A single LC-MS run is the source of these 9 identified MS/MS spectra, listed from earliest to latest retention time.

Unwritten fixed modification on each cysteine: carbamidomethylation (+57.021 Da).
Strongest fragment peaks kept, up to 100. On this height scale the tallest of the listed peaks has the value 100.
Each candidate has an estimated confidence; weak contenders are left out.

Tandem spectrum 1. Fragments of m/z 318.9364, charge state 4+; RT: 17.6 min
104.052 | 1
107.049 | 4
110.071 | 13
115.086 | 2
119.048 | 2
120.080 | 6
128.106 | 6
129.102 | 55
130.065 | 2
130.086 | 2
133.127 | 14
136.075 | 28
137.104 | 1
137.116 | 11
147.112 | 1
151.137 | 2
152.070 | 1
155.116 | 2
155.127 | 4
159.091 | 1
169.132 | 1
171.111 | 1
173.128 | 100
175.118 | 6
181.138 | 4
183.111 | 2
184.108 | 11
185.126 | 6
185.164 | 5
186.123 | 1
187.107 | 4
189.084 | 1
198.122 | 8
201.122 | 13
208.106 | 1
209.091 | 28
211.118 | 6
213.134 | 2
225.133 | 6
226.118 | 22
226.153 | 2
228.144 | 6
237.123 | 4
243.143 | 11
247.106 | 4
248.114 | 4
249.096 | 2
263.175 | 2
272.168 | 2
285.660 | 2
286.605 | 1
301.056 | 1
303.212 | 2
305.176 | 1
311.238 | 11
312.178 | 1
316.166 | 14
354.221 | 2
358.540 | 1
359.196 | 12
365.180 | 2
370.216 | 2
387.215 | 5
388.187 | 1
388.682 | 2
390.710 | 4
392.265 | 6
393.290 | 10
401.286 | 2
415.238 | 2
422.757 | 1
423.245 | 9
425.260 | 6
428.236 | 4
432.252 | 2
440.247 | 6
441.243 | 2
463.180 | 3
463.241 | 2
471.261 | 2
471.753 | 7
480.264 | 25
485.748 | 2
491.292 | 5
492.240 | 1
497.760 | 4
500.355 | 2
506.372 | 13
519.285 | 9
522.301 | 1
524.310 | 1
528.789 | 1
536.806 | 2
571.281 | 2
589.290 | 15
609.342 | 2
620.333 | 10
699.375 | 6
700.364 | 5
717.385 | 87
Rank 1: LSINKPTSERK
Probability: 0.99
Next best: none
Mods: none; Chemical formula: C54H97N17O18; Source protein: Kinetochore protein NDC80 homolog (NDC80, O14777); Location: 43-53; Protein's organism: Homo sapiens
Interpreted peaks:
| m/z | ion |
|---|---|
| 129.102 | y_1-H2O+ |
| 130.086 | y_1-NH3+ |
| 147.112 | y_1+ |
| 173.128 | a_2+ |
| 183.111 | b_2-H2O+ |
| 189.084 | int TS |
| 201.122 | b_2+ |
| 226.153 | int KP |
| 243.143 | int NK |
| 303.212 | y_2+ |
| 359.196 | y_6++ |
| 387.215 | y_10+++ |
| 423.245 | y_7++ |
| 432.252 | y_3+ |
| 441.243 | int NKPT |
| 471.261 | y_8-H2O++ |
| 471.753 | y_8-NH3++ |
| 480.264 | y_8++ |
| 519.285 | y_4+ |
| 536.806 | y_9++ |
| 571.281 | int PTSER |
| 620.333 | y_5+ |
| 699.375 | y_6-H2O+ |
| 700.364 | y_6-NH3+ |
| 717.385 | y_6+ |

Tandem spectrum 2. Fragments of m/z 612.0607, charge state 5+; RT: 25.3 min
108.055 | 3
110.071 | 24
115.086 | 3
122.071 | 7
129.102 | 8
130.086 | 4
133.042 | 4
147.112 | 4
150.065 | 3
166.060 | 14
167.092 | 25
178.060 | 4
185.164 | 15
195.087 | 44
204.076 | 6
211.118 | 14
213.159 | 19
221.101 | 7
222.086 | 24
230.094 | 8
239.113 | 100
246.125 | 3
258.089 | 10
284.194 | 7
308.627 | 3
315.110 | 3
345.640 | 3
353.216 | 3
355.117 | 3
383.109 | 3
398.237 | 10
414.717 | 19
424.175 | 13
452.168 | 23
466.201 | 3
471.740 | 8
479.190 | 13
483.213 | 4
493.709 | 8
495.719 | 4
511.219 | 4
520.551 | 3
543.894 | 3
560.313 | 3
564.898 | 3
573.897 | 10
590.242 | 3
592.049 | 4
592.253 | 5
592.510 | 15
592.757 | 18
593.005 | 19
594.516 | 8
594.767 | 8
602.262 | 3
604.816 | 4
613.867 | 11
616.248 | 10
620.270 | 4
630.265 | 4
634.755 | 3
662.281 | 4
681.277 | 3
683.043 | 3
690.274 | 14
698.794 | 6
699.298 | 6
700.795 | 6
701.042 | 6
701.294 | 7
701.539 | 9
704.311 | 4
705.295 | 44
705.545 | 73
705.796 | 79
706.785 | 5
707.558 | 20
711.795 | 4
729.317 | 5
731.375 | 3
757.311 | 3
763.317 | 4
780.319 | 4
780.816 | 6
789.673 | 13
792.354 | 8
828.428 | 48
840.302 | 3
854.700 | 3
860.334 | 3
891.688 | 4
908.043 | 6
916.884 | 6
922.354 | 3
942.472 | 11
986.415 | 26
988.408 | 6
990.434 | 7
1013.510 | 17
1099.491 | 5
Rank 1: THPCGHPCGGVKNEEHCLPCLHGCDK
Probability: 0.90
Next best: none
Mods: only the fixed ones; Chemical formula: C123H190N42O40S5; Source protein: E3 ubiquitin-protein ligase MYCBP2 (MYCBP2, O75592); Location: 4390-4415; Protein's organism: Homo sapiens
Interpreted peaks:
| m/z | ion |
|---|---|
| 110.071 | imm H |
| 129.102 | y_1-H2O+ |
| 130.086 | y_1-NH3+ |
| 133.042 | imm C(cam) |
| 147.112 | y_1+ |
| 211.118 | a_2+ |
| 221.101 | b_2-H2O+ |
| 239.113 | b_2+ |
| 308.627 | y_5++ |
| 315.110 | int PCG |
| 345.640 | b_6++ |
| 355.117 | int CGH |
| 452.168 | int HPCG |
| 466.201 | y_11+++ |
| 479.190 | y_4+ |
| 493.709 | y_8++ |
| 511.219 | b_14+++ |
| 590.242 | y_14+++ |
| 616.248 | y_5+ |
| 630.265 | y_10++ |
| 662.281 | a_6+ |
| 690.274 | b_6+ |
| 698.794 | y_11++ |
| 699.298 | y_11++ 13C |
| 763.317 | y_12++ |
| 789.673 | y_20+++ |
| 986.415 | y_8+ |
| 1099.491 | y_9+ |

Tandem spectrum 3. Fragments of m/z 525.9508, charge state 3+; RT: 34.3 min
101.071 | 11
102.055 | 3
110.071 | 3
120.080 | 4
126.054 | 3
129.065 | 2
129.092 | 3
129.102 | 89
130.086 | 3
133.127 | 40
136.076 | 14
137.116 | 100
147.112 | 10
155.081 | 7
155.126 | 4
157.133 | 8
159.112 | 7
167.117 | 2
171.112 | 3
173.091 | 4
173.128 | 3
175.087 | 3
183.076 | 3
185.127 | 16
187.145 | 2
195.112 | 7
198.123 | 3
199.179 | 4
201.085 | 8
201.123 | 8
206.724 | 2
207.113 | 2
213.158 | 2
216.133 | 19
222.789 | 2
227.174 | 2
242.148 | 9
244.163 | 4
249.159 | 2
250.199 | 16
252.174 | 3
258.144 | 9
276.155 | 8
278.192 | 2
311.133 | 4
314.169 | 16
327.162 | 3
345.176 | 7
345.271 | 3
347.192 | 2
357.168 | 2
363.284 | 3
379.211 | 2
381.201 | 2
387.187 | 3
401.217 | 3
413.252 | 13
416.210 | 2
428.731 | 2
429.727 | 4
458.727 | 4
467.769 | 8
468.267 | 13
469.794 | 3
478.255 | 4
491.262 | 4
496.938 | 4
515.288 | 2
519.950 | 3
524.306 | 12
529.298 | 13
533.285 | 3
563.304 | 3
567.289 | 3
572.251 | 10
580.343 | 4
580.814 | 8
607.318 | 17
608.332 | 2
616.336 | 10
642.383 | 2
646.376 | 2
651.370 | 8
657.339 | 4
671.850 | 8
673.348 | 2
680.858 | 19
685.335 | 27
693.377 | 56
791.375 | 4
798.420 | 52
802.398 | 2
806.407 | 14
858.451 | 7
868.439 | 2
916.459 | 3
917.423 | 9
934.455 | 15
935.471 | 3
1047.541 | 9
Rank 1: SKEALIQCLKEEK
Probability: 0.99
Next best: none
Mods: only the fixed ones; Chemical formula: C67H118N18O23S; Source protein: CDK5 regulatory subunit-associated protein 2 (CDK5RAP2, Q96SN8); Location: 232-244; Protein's organism: Homo sapiens
Interpreted peaks:
| m/z | ion |
|---|---|
| 101.071 | imm Q |
| 102.055 | imm E |
| 129.102 | y_1-H2O+ |
| 130.086 | y_1-NH3+ |
| 147.112 | y_1+ |
| 173.091 | b_3++ |
| 198.123 | b_2-H2O+ |
| 216.133 | b_2+ |
| 258.144 | y_2-H2O+ |
| 276.155 | y_2+ |
| 314.169 | int EAL |
| 327.162 | b_3-H2O+ |
| 345.176 | b_3+ |
| 387.187 | y_3-H2O+ |
| 416.210 | b_4+ |
| 458.727 | y_7-H2O++ |
| 496.938 | y_12+++ |
| 515.288 | y_4-H2O+ |
| 519.950 | precursor-H2O+++ |
| 529.298 | b_5+ |
| 533.285 | y_4+ |
| 580.814 | y_9++ |
| 616.336 | y_10++ |
| 642.383 | b_6+ |
| 646.376 | y_5+ |
| 671.850 | y_11-H2O++ |
| 680.858 | y_11++ |
| 806.407 | y_6+ |
| 916.459 | y_7-H2O+ |
| 917.423 | y_7-NH3+ |
| 934.455 | y_7+ |
| 1047.541 | y_8+ |

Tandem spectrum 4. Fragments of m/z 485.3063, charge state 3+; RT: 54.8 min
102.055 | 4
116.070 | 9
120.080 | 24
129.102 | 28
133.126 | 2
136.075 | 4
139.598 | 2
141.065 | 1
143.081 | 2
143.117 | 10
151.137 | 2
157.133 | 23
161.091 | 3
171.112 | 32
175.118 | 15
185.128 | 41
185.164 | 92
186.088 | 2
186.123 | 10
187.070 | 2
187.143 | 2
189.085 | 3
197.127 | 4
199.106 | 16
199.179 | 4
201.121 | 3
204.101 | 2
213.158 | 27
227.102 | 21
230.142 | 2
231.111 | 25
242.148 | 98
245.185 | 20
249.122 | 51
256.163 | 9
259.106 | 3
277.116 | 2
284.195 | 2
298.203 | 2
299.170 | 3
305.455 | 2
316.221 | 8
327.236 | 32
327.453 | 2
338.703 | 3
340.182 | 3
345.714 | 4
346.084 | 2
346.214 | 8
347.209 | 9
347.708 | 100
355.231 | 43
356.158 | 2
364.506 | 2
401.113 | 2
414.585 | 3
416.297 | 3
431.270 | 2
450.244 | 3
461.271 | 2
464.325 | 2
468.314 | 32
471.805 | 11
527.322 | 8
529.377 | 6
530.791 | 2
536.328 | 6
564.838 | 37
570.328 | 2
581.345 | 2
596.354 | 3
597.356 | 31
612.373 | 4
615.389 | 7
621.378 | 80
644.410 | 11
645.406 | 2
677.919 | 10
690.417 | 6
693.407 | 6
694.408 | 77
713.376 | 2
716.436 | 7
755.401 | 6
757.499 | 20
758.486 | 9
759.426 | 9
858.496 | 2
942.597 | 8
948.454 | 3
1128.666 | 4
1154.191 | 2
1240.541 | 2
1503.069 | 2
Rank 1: VILGEGKLDILKR
Probability: 0.99
Next best: none
Mods: none; Chemical formula: C66H120N18O18; Source protein: Caspase-8 (CASP8, Q14790); Location: 150-162; Protein's organism: Homo sapiens
Interpreted peaks:
| m/z | ion |
|---|---|
| 102.055 | imm E |
| 175.118 | y_1+ |
| 185.164 | a_2+ |
| 213.158 | b_2+ |
| 284.195 | int ILG |
| 414.585 | y_11+++ |
| 416.297 | y_3+ |
| 471.805 | y_8++ |
| 527.322 | y_9-H2O++ |
| 529.377 | y_4+ |
| 536.328 | y_9++ |
| 564.838 | y_10++ |
| 612.373 | y_11-H2O++ |
| 621.378 | y_11++ |
| 644.410 | y_5+ |
| 677.919 | y_12++ |
| 942.597 | y_8+ |
| 1128.666 | y_10+ |

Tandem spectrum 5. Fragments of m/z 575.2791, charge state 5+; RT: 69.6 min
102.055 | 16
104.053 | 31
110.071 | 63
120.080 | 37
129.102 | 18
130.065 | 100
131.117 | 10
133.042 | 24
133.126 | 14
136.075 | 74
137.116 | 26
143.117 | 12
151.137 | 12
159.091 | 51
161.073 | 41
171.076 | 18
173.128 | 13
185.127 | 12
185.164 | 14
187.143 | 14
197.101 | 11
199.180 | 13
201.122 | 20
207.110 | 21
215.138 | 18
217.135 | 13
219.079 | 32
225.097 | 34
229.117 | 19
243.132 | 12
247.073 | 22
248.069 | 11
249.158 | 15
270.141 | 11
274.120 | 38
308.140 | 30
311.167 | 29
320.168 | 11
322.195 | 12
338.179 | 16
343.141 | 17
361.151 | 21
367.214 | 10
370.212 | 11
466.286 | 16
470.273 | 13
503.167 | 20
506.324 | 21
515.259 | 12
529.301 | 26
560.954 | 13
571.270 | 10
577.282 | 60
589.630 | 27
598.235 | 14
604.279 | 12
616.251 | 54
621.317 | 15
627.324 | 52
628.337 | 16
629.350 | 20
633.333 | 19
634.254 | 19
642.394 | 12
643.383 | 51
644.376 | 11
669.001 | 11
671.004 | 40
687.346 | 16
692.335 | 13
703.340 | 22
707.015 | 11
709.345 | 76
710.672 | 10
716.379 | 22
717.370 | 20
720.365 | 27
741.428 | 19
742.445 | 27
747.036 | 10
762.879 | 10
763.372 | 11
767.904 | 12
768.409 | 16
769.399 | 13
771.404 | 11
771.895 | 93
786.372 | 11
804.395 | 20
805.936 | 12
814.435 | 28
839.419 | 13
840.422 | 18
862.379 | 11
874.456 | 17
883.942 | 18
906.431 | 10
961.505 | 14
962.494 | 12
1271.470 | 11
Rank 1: ICSWSLDMLSHPQDSM(ox)ELVHKQSK
Probability: 0.90
Next best: none
Mods: oxidation on M16; Chemical formula: C122H194N34O40S3; Source protein: Cytoplasmic dynein 1 intermediate chain 2 (DYNC1I2, Q13409); Location: 407-430; Protein's organism: Homo sapiens
Interpreted peaks:
| m/z | ion |
|---|---|
| 102.055 | imm E |
| 104.053 | imm M |
| 110.071 | imm H |
| 159.091 | imm W |
| 274.120 | b_2+ |
| 343.141 | b_3-H2O+ |
| 361.151 | b_3+ |
| 589.630 | y_15+++ |
| 616.251 | b_5-H2O+ |
| 627.324 | y_16+++ |
| 634.254 | b_5+ |
| 671.004 | y_17+++ |
| 709.345 | y_18+++ |
| 747.036 | y_19+++ |
| 762.879 | y_13-H2O++ |
| 763.372 | y_13-NH3++ |
| 771.895 | y_13++ |
| 840.422 | y_14++ |
| 862.379 | b_7+ |
| 883.942 | y_15++ |

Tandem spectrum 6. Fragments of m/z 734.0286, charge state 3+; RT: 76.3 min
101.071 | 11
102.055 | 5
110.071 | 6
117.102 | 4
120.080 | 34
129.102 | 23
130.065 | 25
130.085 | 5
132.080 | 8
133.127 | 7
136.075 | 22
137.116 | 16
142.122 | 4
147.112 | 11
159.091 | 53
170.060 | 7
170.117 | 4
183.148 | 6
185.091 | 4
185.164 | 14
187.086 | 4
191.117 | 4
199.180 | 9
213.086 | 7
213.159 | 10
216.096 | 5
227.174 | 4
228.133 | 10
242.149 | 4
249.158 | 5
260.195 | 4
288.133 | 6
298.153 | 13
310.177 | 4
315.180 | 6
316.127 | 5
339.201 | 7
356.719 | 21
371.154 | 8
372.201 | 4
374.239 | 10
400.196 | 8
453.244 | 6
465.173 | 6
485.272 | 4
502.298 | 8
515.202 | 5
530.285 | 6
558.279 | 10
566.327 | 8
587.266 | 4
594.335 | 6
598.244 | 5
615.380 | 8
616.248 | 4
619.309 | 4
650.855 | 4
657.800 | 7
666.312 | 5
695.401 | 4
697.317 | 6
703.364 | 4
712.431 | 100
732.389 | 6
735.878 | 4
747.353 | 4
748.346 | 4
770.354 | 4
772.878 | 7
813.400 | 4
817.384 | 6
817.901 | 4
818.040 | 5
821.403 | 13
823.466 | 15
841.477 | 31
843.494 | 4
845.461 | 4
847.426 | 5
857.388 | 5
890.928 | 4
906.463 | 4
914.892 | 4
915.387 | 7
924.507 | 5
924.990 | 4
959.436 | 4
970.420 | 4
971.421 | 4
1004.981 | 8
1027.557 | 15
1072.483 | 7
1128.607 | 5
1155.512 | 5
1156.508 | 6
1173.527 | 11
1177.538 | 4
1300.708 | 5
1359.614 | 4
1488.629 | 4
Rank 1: WKGWPDSTNTWEPLQNLK
Probability: 0.99
Next best: none
Mods: none; Chemical formula: C102H146N26O29; Source protein: Histone-lysine N-methyltransferase SUV39H2 (SUV39H2, Q9H5I1); Location: 68-85; Protein's organism: Homo sapiens
Interpreted peaks:
| m/z | ion |
|---|---|
| 101.071 | imm Q |
| 102.055 | imm E |
| 129.102 | y_1-H2O+ |
| 130.085 | y_1-NH3+ |
| 147.112 | y_1+ |
| 159.091 | imm W |
| 185.091 | int PD-CO |
| 213.086 | int PD |
| 216.096 | int TN |
| 228.133 | int NL |
| 242.149 | int LQ |
| 260.195 | y_2+ |
| 288.133 | int TW |
| 298.153 | b_2-NH3+ |
| 315.180 | b_2+ |
| 316.127 | int WE |
| 339.201 | int PLQ |
| 356.719 | y_6++ |
| 372.201 | b_3+ |
| 374.239 | y_3+ |
| 453.244 | int PLQN |
| 485.272 | y_4-NH3+ |
| 502.298 | y_4+ |
| 530.285 | a_4+ |
| 558.279 | b_4+ |
| 566.327 | int PLQNL |
| 587.266 | b_10++ |
| 615.380 | y_5+ |
| 695.401 | y_6-NH3+ |
| 712.431 | y_6+ |
| 770.354 | b_6+ |
| 813.400 | y_14-NH3++ |
| 823.466 | y_7-H2O+ |
| 841.477 | y_7+ |
| 857.388 | b_7+ |
| 1027.557 | y_8+ |
| 1072.483 | b_9+ |
| 1128.607 | y_9+ |
| 1155.512 | b_10-H2O+ |
| 1156.508 | b_10-NH3+ |
| 1173.527 | b_10+ |
| 1359.614 | b_11+ |
| 1488.629 | b_12+ |

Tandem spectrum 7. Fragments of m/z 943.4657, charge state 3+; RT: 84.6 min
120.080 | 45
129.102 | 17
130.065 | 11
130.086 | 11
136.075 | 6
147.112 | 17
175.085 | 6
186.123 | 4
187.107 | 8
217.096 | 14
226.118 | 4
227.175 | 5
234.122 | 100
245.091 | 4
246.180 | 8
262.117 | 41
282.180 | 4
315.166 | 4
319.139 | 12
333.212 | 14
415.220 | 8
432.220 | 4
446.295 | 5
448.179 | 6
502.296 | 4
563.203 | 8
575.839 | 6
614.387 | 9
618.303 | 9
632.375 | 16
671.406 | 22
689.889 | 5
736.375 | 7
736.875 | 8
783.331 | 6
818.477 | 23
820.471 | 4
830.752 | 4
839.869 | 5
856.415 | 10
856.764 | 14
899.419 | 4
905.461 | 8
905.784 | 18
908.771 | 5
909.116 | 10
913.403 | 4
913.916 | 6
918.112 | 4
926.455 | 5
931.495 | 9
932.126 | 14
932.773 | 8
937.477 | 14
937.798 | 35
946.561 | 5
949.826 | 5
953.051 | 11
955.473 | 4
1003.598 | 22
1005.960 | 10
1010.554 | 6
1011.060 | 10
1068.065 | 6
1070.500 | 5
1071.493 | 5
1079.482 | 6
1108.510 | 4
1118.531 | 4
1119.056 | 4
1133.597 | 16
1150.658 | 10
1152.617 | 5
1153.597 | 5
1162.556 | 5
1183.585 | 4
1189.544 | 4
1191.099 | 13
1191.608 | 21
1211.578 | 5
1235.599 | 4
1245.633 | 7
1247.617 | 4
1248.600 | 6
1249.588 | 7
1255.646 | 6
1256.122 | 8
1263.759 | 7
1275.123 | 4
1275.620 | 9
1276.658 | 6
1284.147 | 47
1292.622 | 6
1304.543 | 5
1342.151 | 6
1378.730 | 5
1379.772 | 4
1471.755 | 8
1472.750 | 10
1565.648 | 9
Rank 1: NFGEDMDDERLKDLFGKFGPALSVK
Probability: 0.99
Next best: none
Mods: none; Chemical formula: C126H194N32O40S
Interpreted peaks:
| m/z | ion |
|---|---|
| 120.080 | imm F |
| 129.102 | y_1-H2O+ |
| 130.086 | y_1-NH3+ |
| 147.112 | y_1+ |
| 186.123 | int GK |
| 187.107 | int SV |
| 226.118 | int GPA |
| 234.122 | a_2+ |
| 245.091 | b_2-NH3+ |
| 246.180 | y_2+ |
| 262.117 | b_2+ |
| 282.180 | int PAL |
| 319.139 | b_3+ |
| 333.212 | y_3+ |
| 446.295 | y_4+ |
| 448.179 | b_4+ |
| 502.296 | y_10++ |
| 563.203 | b_5+ |
| 575.839 | y_11++ |
| 614.387 | y_6+ |
| 632.375 | y_12++ |
| 671.406 | y_7+ |
| 689.889 | y_13++ |
| 783.331 | b_13++ |
| 818.477 | y_8+ |
| 839.869 | b_14++ |
| 913.403 | b_15++ |
| 937.477 | precursor-H2O+++ |
| 937.798 | precursor-NH3+++ |
| 946.561 | y_9+ |
| 953.051 | y_17++ |
| 1003.598 | y_10+ |
| 1005.960 | b_17++ |
| 1010.554 | y_18++ |
| 1011.060 | y_18++ 13C |
| 1068.065 | y_19++ |
| 1070.500 | b_18-H2O++ |
| 1079.482 | b_18++ |
| 1133.597 | y_20++ |
| 1150.658 | y_11+ |
| 1191.099 | y_21++ |
| 1191.608 | y_21++ 13C |
| 1248.600 | b_22++ |
| 1255.646 | y_22++ |
| 1263.759 | y_12+ |
| 1275.123 | y_23-H2O++ |
| 1275.620 | y_23-NH3++ |
| 1284.147 | y_23++ |
| 1565.648 | b_13+ |

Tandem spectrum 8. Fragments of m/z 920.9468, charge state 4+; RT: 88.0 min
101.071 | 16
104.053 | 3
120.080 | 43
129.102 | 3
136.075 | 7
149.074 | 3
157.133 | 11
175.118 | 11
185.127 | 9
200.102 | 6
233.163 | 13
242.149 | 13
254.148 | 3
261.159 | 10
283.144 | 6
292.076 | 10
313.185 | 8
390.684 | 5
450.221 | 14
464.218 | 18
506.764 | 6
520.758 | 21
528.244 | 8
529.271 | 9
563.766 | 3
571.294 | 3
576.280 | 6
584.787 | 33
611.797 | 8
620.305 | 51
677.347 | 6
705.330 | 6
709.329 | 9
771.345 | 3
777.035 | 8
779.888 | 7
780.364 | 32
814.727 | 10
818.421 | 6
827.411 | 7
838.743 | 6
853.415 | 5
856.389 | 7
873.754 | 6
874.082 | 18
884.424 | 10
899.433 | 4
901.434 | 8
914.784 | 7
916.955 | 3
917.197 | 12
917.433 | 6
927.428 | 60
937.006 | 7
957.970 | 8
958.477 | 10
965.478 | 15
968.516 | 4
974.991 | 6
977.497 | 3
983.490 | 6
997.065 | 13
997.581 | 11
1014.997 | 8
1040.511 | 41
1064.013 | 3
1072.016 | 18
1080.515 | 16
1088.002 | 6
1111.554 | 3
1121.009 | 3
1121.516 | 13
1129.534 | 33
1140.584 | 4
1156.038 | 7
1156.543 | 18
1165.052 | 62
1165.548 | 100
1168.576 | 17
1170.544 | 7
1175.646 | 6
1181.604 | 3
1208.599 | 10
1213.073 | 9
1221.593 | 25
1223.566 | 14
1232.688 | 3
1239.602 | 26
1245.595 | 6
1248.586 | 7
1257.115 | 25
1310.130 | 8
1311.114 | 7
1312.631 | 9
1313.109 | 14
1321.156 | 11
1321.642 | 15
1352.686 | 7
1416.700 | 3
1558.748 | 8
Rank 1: ALGDHSQAFLQAIADNNIQDHNVKDFLCQIER
Probability: 0.99
Next best: none
Mods: only the fixed ones; Chemical formula: C158H246N48O52S
Interpreted peaks:
| m/z | ion |
|---|---|
| 101.071 | imm Q |
| 120.080 | imm F |
| 157.133 | a_2+ |
| 175.118 | y_1+ |
| 185.127 | b_2+ |
| 200.102 | int QA |
| 233.163 | int FL-CO |
| 242.149 | b_3+ |
| 261.159 | int FL |
| 313.185 | int LQA |
| 390.684 | b_8++ |
| 464.218 | b_9++ |
| 520.758 | b_10++ |
| 576.280 | b_11-NH3++ |
| 584.787 | b_11++ |
| 611.797 | b_12-NH3++ |
| 620.305 | b_12++ |
| 705.330 | y_5+ |
| 709.329 | b_7+ |
| 777.035 | y_19+++ |
| 779.888 | y_12++ |
| 780.364 | b_8+ |
| 814.727 | y_20+++ |
| 818.421 | y_6+ |
| 899.433 | a_9+ |
| 901.434 | y_14++ |
| 927.428 | b_9+ |
| 957.970 | y_15++ |
| 958.477 | y_15++ 13C |
| 965.478 | y_7+ |
| 1014.997 | y_16++ |
| 1040.511 | b_10+ |
| 1072.016 | y_17++ |
| 1080.515 | y_8+ |
| 1121.009 | y_18-NH3++ |
| 1121.516 | b_21-H2O++ |
| 1129.534 | y_18++ |
| 1156.038 | y_19-H2O++ |
| 1156.543 | y_19-NH3++ |
| 1165.052 | y_19++ |
| 1165.548 | y_19++ 13C |
| 1168.576 | b_11+ |
| 1208.599 | y_9+ |
| 1213.073 | y_20-NH3++ |
| 1221.593 | y_20++ |
| 1239.602 | b_12+ |
| 1248.586 | y_21-NH3++ |
| 1257.115 | y_21++ |
| 1312.631 | y_22-NH3++ |
| 1321.156 | y_22++ |
| 1352.686 | b_13+ |

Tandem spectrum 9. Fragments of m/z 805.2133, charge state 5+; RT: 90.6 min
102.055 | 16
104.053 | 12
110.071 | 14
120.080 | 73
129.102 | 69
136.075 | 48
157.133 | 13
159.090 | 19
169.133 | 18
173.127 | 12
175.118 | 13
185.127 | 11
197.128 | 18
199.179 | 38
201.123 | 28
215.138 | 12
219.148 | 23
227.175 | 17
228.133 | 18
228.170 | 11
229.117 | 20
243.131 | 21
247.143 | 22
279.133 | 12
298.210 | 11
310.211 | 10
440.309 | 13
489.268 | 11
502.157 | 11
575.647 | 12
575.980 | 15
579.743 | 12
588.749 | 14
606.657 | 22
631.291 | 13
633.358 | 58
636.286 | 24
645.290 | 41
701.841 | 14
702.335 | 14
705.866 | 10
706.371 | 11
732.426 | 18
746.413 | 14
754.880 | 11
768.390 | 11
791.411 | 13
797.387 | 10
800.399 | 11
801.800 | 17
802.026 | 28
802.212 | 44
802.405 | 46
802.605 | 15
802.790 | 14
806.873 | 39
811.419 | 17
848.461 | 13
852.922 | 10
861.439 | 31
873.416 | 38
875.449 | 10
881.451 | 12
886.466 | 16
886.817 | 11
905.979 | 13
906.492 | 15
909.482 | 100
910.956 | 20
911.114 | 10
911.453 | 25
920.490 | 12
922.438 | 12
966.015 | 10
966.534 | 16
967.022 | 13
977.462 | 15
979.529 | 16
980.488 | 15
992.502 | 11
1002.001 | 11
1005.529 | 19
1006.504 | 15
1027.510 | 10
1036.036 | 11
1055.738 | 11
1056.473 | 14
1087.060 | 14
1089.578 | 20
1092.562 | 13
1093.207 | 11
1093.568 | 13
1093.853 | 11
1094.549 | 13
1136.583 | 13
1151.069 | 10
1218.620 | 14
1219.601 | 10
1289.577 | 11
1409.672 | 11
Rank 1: KVEFLEDFGSDVNKLLNAYDEHQTLLKEQDSLKR
Probability: 0.90
Next best: none
Mods: none; Chemical formula: C178H281N47O59; Source protein: Pre-mRNA-processing factor 39 (PRPF39, Q86UA1); Location: 573-606; Protein's organism: Homo sapiens
Interpreted peaks:
| m/z | ion |
|---|---|
| 102.055 | imm E |
| 110.071 | imm H |
| 120.080 | imm F |
| 136.075 | imm Y |
| 175.118 | y_1+ |
| 228.170 | b_2+ |
| 489.268 | int VEFL |
| 575.647 | y_14+++ |
| 575.980 | y_14+++ 13C |
| 746.413 | b_6+ |
| 801.800 | precursor-NH3^5 |
| 852.922 | b_15-NH3++ |
| 861.439 | b_7+ |
| 875.449 | y_7+ |
| 909.482 | b_16-NH3++ |
| 920.490 | y_15++ |
| 966.015 | b_17-H2O++ |
| 1002.001 | y_16++ |
| 1005.529 | y_26+++ |
| 1094.549 | y_18++ |

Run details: The specimen is from Homo sapiens. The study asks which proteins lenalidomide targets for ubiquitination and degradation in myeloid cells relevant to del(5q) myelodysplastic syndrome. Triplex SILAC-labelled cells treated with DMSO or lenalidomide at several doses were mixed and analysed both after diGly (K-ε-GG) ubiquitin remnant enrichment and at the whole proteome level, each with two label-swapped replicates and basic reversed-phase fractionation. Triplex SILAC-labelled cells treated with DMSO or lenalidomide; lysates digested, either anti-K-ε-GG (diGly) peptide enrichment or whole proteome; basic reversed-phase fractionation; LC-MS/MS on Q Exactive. Conditions of this sample: extract: whole proteome; method: triplex SILAC (light/medium/heavy), basic reversed-phase fractionation, Q Exactive; silac mix: light lenalidomide 1 uM, medium lenalidomide 10 uM, heavy DMSO; fraction: 21. The enzyme used for digestion was trypsin. Dissociation method: HCD.